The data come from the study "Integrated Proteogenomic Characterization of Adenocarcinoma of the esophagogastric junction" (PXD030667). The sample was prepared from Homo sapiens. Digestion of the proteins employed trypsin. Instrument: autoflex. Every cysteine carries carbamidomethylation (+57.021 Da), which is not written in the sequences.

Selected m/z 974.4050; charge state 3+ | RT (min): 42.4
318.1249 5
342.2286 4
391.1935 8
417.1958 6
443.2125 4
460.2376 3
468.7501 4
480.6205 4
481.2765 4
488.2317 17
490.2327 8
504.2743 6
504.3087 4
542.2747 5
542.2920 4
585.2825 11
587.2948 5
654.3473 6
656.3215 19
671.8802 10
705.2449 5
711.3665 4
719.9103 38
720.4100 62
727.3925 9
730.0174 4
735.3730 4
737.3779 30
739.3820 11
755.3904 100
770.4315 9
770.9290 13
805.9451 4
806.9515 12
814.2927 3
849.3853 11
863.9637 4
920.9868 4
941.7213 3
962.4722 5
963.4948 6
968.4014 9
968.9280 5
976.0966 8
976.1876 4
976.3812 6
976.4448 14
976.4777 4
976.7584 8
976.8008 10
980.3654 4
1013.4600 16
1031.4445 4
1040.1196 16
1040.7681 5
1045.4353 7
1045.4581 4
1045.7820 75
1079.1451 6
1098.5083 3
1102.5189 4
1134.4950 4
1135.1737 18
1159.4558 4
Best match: GDAEKPEEELEEDDDEELDETLSER [90%]
Molecular formula: C117H181N29O58
Share of listed intensity explained: 7%
Protein match: Mitochondrial import receptor subunit TOM22 homolog (TOMM22, Q9NS69)
Precursor neutral mass: 2920.193 Da
Order not fixed by the main ion series: G1-E9, E11-E17, D19-T21, S23-R25
Interpreted peaks: 849.3853 (y7), 968.4014 (p-H2O^3), 391.1935 (y3), 504.2743 (y4), 962.4722 (y8), 968.9280 (y16^2), 980.3654 (b17^2), 1098.5083 (b10)